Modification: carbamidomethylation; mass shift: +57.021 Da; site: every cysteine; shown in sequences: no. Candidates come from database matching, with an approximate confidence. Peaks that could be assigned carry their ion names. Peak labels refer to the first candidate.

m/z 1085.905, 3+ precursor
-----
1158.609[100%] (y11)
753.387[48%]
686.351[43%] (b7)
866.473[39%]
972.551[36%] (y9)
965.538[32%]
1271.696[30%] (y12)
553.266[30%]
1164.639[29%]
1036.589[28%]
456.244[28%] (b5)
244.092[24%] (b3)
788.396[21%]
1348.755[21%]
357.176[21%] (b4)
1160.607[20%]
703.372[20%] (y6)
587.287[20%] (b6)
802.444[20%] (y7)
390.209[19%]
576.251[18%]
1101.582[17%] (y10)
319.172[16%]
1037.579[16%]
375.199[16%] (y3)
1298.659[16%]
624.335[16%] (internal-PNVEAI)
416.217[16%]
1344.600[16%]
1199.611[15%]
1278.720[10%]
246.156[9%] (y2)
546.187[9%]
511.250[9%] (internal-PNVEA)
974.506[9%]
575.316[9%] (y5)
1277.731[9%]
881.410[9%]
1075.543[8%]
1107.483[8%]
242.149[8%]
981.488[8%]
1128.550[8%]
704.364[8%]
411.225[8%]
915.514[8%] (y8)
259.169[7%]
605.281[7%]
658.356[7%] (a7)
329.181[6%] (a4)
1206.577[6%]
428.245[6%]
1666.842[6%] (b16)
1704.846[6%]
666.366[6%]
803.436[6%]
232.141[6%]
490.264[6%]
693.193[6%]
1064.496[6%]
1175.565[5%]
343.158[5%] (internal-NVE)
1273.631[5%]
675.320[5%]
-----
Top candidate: GGELVMVPNVEAILEDFAVLGEGLVQTVEAR selected as M+1
Assignment confidence: 90%
Mods: none
Intensity explained: 44%
Backbone bonds with an ion: 16 of 30
Protein's organism: Homo sapiens

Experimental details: This one is from Homo sapiens. Digestion was done with trypsin. The technique used to fragment the peptides was HCD.